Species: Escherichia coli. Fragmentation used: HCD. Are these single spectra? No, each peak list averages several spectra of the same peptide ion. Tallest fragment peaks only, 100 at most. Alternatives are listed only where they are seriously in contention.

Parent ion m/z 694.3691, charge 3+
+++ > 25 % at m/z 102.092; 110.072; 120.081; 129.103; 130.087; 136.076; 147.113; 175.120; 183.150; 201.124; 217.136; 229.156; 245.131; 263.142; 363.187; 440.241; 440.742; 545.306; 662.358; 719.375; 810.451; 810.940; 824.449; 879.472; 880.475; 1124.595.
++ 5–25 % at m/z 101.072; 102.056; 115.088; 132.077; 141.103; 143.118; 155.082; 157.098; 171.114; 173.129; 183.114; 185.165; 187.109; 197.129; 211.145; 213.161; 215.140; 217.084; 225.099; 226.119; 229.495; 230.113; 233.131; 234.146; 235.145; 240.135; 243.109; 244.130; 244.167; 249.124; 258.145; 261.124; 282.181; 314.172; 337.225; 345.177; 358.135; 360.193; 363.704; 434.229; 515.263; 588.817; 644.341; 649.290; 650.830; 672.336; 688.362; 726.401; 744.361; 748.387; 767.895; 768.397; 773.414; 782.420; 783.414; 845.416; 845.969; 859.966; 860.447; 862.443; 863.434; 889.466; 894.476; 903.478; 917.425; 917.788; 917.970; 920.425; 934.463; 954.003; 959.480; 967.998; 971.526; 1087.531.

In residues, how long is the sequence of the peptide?
18 residues in total.

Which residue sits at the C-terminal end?
K, lysine.

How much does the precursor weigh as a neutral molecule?
2080.085 Da = 3 × (m/z − 1.00728).

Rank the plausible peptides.
NGRFIERVGFFNPIASEK 99%

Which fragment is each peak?
y1 +K (147.113) | y3 +SE (363.187) | y4 +A (434.229) | y6 +PI (644.341) | b10 2+ (588.817) | b11 2+ +F (662.358) | b12 2+ +N (719.375) | b13 2+ +P (767.895) | b14 2+ +I (824.449) | b15 2+ +A (859.966) | b16 2+ +S (903.478) | b17 2+ +E (967.998) | y1-H2O (129.103) | y1-NH3 (130.087) | y2-H2O (258.145) | y3-H2O (345.177) | y6-NH3 2+ (314.172) | b16-H2O 2+ (894.476) | b17-NH3 2+ (959.480) | parent-H2O 3+ (688.362) | internal-PIA (282.181) | immonium E (102.056) | immonium F (120.081) | b13 2+ 13C (768.397)

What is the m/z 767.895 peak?
The peak at m/z 767.895 is assigned to b13 2+, which represents the first 13 residues (NGRFIERVGFFNP), charge 2+.

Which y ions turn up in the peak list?
y1, y3, y4 and y6.

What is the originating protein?
Small ribosomal subunit protein bS16 (rpsP, P0A7T3), residues 29 to 46.

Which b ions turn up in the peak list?
b10, b11, b12, b13, b14, b15, b16 and b17.